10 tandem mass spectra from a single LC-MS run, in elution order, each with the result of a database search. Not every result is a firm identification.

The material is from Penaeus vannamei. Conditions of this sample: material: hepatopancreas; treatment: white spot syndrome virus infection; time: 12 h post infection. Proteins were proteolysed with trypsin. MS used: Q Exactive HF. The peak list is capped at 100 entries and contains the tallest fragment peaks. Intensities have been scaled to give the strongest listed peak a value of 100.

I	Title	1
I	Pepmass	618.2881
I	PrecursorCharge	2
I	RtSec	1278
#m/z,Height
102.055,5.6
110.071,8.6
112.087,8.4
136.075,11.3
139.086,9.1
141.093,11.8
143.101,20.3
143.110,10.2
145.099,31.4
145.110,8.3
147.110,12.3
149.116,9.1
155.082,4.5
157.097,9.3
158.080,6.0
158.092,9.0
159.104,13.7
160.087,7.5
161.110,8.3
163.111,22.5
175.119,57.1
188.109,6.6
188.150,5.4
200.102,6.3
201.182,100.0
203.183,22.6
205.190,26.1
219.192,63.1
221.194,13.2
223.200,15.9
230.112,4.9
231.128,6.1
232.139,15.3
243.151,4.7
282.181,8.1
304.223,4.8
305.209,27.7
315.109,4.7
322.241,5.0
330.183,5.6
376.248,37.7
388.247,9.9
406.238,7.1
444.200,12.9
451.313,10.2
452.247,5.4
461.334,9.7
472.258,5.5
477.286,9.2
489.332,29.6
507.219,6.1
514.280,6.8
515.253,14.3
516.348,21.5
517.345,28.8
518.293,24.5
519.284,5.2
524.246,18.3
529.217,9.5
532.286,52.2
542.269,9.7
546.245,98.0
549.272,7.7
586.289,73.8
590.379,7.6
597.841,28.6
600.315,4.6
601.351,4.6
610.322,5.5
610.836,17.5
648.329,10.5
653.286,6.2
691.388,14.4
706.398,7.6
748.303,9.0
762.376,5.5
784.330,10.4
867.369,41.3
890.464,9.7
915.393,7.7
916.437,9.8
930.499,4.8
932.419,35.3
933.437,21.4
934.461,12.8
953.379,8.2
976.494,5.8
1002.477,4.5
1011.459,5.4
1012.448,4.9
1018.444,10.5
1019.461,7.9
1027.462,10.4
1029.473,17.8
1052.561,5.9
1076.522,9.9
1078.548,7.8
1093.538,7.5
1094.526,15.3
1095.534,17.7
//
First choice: [iTRAQ8plex]-M[Oxidation]MEYGER (80%)
Peak identities: [(175.119, "y1 +R"), (524.246, "y4 +YGE"), (653.286, "y5 +E"), (784.330, "y6 +M"), (452.247, "b1 +[iTRAQ8plex]-M[Oxidation]"), (932.419, "b5"), (158.092, "y1-NH3"), (507.219, "y4-NH3"), (648.329, "b3-CH4SO"), (586.289, "parent-CH4SO++"), (102.055, "Imm-E"), (112.087, "Imm-R-NH3"), (136.075, "Imm-Y")]

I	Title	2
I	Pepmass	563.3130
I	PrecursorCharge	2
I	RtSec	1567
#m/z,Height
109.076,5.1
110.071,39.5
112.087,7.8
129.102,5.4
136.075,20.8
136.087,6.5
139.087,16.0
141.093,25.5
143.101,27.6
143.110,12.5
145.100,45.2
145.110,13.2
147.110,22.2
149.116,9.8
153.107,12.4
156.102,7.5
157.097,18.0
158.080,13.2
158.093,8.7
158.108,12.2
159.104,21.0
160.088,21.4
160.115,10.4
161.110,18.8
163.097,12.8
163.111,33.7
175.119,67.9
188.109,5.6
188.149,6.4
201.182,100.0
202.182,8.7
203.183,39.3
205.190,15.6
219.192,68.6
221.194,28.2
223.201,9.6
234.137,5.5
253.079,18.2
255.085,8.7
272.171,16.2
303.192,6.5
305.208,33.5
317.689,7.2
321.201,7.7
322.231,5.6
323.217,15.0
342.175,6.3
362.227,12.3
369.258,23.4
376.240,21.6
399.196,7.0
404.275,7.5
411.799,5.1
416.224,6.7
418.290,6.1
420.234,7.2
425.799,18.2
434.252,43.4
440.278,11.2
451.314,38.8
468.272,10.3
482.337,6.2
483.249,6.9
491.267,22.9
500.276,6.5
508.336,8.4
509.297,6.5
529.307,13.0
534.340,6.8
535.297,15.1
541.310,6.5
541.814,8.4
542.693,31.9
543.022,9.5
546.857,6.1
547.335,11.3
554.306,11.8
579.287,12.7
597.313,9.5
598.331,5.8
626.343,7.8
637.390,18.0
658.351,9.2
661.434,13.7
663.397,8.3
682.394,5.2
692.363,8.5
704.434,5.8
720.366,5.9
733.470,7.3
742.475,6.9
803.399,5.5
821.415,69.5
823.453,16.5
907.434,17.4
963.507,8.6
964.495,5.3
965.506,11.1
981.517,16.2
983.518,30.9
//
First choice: [iTRAQ8plex]-YELGPSR (30%)
Peak identities: [(175.119, "y1 +R"), (416.224, "y4 +GPS"), (529.307, "y5 +L"), (658.351, "y6 +E"), (468.272, "b1 +[iTRAQ8plex]-Y"), (597.313, "b2 +E"), (158.093, "y1-NH3"), (342.175, "y3-NH3"), (399.196, "y4-NH3"), (440.278, "a1"), (554.306, "parent-H2O++"), (112.087, "Imm-R-NH3"), (136.075, "Imm-Y")]

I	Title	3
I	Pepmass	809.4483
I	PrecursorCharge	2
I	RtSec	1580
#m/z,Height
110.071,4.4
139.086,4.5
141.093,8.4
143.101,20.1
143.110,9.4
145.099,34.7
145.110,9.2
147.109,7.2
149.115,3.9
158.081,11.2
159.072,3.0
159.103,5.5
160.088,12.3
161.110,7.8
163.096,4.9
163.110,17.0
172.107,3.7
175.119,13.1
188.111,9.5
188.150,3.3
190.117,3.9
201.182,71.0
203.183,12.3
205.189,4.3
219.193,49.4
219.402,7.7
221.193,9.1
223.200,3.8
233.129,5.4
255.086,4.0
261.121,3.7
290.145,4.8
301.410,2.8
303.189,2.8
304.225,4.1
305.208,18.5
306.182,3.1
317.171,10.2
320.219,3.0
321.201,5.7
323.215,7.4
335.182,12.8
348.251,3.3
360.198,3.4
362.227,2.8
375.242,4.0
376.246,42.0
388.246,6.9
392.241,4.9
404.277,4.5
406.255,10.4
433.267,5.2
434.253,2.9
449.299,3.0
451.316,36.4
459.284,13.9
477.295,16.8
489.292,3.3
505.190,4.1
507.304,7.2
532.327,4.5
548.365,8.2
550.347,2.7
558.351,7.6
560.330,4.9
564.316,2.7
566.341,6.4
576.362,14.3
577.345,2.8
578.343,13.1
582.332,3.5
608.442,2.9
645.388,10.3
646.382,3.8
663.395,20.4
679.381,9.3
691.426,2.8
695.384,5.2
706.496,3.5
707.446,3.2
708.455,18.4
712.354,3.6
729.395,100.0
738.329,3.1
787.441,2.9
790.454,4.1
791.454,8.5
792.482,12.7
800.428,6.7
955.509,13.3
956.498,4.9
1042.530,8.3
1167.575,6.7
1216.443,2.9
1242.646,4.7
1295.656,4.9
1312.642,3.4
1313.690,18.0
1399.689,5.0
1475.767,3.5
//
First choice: [iTRAQ8plex]-ATVSPYEDK[iTRAQ8plex] (95%)
PTMs: an iTRAQ 8-plex tag on the N-terminus and an iTRAQ 8-plex tag on K9; Formula: C58[13C]14H116N16[15N]2O23; Theoretical neutral mass: 1616.8871 Da; Share of listed intensity explained: 23%; Protein's organism: Penaeus vannamei
Peak identities: [(451.316, "y1 +K[iTRAQ8plex]"), (566.341, "y2 +D"), (695.384, "y3 +E"), (1042.530, "y6 +SPY"), (1242.646, "y8 +TV"), (376.246, "b1 +[iTRAQ8plex]-A"), (477.295, "b2 +T"), (576.362, "b3 +V"), (663.395, "b4 +S"), (1167.575, "b8"), (459.284, "b2-H2O"), (558.351, "b3-H2O"), (645.388, "b4-H2O"), (348.251, "a1"), (449.299, "a2"), (548.365, "a3"), (505.190, "internal PYED"), (305.208, "intact tag")]

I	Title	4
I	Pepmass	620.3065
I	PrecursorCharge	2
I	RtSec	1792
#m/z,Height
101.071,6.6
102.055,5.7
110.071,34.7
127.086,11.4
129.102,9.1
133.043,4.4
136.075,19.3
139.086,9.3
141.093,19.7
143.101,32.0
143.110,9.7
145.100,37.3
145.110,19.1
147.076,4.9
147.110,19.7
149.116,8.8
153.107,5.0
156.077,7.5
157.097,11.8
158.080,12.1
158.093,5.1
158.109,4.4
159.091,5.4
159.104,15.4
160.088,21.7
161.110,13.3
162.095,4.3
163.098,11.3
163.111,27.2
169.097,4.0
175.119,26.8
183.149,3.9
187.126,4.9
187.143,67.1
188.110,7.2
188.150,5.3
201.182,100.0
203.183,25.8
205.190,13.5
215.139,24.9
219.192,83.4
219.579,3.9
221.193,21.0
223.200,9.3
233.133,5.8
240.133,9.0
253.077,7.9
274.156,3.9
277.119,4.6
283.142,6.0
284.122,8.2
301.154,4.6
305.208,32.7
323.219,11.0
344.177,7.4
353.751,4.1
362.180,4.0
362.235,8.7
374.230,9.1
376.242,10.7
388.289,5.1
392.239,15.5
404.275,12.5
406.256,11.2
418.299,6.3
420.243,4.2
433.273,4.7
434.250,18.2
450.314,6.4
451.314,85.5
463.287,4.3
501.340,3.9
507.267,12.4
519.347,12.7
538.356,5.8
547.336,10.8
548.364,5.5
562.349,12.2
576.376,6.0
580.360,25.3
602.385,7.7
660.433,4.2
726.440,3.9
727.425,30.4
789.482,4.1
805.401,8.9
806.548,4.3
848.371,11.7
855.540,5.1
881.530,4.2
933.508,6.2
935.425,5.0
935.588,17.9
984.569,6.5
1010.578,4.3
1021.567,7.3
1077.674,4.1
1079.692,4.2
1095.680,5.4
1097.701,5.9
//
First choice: unidentified

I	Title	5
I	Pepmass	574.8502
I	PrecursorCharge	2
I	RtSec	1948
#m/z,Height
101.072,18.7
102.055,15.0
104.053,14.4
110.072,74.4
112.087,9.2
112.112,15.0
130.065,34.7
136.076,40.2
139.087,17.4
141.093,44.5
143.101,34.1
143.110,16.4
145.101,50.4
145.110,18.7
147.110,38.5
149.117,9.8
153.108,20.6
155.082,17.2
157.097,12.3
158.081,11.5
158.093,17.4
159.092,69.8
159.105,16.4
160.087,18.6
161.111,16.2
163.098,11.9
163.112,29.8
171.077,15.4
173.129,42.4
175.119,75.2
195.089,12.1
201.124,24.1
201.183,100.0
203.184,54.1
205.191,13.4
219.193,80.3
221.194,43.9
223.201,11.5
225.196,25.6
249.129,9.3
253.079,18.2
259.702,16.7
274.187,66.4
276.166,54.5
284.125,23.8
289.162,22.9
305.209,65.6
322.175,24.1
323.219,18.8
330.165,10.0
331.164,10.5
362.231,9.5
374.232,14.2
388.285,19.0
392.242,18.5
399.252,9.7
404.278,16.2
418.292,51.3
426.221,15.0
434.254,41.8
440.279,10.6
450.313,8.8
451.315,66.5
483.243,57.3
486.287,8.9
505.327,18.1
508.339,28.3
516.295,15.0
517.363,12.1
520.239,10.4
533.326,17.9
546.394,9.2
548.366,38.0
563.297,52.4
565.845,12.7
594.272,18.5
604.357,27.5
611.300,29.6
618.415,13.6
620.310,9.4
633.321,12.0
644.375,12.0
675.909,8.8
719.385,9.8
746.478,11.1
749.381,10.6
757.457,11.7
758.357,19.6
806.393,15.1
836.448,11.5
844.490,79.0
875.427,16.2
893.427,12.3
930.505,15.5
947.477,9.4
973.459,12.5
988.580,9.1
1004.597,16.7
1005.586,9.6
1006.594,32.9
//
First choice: [iTRAQ8plex]-SIIQEVR (60%)
Peak identities: [(175.119, "y1 +R"), (274.187, "y2 +V"), (644.375, "y5 +IQE"), (757.457, "y6 +I"), (392.242, "b1 +[iTRAQ8plex]-S"), (505.327, "b2 +I"), (618.415, "b3 +I"), (746.478, "b4 +Q"), (158.093, "y1-NH3"), (565.845, "parent-H2O++"), (101.072, "Imm-Q"), (102.055, "Imm-E"), (112.087, "Imm-R-NH3")]

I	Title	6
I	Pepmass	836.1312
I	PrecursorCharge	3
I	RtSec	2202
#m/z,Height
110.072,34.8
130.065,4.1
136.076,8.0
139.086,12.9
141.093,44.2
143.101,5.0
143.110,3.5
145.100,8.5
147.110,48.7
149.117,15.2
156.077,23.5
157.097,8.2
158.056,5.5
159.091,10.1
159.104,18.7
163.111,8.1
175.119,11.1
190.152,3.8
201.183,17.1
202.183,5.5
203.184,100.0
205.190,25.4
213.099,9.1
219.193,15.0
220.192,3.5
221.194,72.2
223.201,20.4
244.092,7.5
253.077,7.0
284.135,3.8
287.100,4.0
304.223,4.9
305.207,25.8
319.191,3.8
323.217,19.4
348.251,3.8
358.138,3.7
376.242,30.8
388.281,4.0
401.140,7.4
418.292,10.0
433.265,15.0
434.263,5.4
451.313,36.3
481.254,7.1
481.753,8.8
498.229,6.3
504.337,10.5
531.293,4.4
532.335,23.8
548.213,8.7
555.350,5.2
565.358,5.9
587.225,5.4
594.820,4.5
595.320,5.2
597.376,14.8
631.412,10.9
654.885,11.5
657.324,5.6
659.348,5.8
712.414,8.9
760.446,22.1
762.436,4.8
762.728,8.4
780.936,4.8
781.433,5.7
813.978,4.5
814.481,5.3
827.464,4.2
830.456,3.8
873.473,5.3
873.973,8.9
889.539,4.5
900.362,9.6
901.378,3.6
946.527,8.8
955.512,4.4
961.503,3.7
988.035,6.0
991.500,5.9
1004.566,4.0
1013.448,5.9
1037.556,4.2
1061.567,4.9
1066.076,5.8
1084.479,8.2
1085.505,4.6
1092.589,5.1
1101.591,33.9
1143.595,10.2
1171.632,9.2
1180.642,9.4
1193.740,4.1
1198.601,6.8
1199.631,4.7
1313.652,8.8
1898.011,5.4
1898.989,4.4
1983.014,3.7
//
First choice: none found

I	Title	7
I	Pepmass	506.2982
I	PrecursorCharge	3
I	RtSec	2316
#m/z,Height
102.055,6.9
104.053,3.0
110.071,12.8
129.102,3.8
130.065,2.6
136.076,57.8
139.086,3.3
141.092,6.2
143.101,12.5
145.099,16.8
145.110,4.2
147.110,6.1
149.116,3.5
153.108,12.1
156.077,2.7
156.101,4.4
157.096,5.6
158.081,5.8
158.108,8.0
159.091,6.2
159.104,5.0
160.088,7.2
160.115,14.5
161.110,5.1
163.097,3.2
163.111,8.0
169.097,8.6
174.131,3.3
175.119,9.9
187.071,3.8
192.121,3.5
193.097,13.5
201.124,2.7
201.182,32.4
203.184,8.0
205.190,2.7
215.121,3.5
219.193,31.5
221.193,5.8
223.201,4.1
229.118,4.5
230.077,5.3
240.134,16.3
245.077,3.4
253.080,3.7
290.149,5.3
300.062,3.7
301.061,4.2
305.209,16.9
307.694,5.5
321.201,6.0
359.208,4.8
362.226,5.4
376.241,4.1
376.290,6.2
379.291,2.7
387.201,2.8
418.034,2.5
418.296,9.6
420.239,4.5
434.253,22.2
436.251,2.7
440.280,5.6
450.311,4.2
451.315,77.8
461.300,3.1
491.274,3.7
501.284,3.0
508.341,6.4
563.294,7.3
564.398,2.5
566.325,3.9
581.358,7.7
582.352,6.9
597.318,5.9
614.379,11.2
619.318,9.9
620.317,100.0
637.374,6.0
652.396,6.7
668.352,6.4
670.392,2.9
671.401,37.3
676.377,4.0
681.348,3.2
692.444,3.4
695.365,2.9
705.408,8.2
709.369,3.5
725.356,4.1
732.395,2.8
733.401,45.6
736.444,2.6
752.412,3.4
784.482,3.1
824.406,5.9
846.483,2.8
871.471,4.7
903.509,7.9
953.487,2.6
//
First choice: [iTRAQ8plex]-EADLLGYK[iTRAQ8plex] (85%)
PTMs: an iTRAQ 8-plex tag on the N-terminus and an iTRAQ 8-plex tag on K8; Formula: C55[13C]14H113N15[15N]2O20; Theoretical neutral mass: 1515.8758 Da; Share of listed intensity explained: 43%; Protein's organism: Penaeus vannamei
Peak identities: [(451.315, "y1 +K[iTRAQ8plex]"), (614.379, "y2 +Y"), (307.694, "y2++"), (671.401, "y3 +G"), (784.482, "y4 +L"), (434.253, "b1 +[iTRAQ8plex]-E"), (620.317, "b3 +AD"), (733.401, "b4 +L"), (846.483, "b5 +L"), (903.509, "b6 +G"), (705.408, "a4"), (102.055, "Imm-E"), (136.076, "Imm-Y"), (305.209, "intact tag")]

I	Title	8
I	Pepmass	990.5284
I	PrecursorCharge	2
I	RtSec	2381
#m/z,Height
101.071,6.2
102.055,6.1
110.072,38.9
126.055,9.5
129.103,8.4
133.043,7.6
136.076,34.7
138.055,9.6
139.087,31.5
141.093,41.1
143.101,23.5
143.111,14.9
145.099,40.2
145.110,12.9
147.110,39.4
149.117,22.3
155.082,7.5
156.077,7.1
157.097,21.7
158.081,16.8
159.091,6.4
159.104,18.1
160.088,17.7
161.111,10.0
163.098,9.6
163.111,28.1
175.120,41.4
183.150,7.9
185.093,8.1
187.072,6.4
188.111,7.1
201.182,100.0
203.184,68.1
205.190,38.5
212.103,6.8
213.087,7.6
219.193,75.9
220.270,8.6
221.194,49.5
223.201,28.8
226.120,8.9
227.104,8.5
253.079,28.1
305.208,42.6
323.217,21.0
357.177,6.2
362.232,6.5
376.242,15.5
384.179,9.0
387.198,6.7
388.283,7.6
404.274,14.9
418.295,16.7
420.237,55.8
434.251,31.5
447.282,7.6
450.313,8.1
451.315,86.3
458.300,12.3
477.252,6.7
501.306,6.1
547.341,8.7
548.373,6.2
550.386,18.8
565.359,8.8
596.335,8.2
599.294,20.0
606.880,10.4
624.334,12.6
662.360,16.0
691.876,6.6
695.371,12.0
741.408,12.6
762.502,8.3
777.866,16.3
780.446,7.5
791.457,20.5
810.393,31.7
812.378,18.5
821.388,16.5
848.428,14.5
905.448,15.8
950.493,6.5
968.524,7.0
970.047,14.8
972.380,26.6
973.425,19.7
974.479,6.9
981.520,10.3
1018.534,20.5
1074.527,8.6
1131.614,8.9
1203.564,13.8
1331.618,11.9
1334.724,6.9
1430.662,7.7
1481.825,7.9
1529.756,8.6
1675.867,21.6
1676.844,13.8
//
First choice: [iTRAQ8plex]-DGFADYTEQVVK[iTRAQ8plex] (90%)
PTMs: an iTRAQ 8-plex tag on the N-terminus and an iTRAQ 8-plex tag on K12; Formula: C75[13C]14H138N20[15N]2O28; Theoretical neutral mass: 1979.0461 Da; Share of listed intensity explained: 18%; Protein's organism: Penaeus vannamei
Peak identities: [(451.315, "y1 +K[iTRAQ8plex]"), (550.386, "y2 +V"), (420.237, "b1 +[iTRAQ8plex]-D"), (477.252, "b2 +G"), (624.334, "b3 +F"), (695.371, "b4 +A"), (810.393, "b5 +D"), (1203.564, "b8 +YTE"), (1331.618, "b9 +Q"), (1430.662, "b10 +V"), (1529.756, "b11 +V"), (596.335, "a3"), (981.520, "parent-H2O++"), (101.071, "Imm-Q"), (102.055, "Imm-E"), (136.076, "Imm-Y")]

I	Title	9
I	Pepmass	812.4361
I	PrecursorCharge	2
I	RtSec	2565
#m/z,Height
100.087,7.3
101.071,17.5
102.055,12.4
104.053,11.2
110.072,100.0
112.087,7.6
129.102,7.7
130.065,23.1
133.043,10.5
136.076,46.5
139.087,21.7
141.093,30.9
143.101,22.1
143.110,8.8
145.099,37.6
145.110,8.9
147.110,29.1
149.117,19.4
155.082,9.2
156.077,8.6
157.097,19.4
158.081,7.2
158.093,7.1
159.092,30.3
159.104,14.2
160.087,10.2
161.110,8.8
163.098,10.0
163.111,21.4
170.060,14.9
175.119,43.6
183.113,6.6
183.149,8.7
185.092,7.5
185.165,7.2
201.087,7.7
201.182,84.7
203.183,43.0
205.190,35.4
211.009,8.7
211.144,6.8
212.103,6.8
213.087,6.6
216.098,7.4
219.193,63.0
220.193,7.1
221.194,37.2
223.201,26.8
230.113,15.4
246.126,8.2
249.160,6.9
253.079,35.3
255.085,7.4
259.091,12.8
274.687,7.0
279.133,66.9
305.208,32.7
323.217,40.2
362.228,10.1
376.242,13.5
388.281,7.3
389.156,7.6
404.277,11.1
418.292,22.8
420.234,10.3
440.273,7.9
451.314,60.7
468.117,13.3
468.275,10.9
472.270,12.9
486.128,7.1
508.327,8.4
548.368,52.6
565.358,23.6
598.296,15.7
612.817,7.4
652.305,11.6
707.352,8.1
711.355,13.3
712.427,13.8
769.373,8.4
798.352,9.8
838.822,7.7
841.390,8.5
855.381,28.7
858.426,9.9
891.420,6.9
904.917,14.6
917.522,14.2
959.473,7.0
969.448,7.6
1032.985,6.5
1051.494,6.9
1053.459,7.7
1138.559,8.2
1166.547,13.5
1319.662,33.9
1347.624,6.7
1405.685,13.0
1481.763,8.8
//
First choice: no confident match

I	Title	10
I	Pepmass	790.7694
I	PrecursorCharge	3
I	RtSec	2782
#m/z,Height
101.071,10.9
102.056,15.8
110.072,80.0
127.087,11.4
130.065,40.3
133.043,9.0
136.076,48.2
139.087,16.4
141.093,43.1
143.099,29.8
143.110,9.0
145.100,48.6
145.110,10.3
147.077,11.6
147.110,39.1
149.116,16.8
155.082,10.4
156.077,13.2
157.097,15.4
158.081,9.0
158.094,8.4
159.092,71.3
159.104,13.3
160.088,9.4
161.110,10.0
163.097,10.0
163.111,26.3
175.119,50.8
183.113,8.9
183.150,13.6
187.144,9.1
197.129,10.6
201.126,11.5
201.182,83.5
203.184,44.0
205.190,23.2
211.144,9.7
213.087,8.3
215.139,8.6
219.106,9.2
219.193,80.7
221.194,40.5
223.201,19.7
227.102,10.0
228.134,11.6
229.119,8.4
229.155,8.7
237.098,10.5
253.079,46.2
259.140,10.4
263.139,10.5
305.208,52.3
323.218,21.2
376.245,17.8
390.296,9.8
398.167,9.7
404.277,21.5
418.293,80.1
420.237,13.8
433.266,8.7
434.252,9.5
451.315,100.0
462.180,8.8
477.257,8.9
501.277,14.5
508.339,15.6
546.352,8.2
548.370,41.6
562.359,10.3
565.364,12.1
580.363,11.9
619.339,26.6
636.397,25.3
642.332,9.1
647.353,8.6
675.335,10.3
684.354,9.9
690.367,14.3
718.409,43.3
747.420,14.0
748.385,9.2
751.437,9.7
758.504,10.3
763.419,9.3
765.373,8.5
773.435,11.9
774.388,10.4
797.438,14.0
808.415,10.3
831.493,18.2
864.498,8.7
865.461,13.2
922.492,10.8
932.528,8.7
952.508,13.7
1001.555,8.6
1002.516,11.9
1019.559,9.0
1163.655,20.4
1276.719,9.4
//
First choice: [iTRAQ8plex]-GEGAVLTSWTAEDLGQK[iTRAQ8plex] (60%)
Peak identities: [(451.315, "y1 +K[iTRAQ8plex]"), (636.397, "y3 +GQ"), (864.498, "y5 +DL"), (619.339, "b4"), (718.409, "b5 +V"), (831.493, "b6 +L"), (932.528, "b7 +T"), (1019.559, "b8 +S"), (562.359, "y2-NH3"), (1001.555, "b8-H2O"), (101.071, "Imm-Q"), (102.056, "Imm-E"), (159.092, "Imm-W")]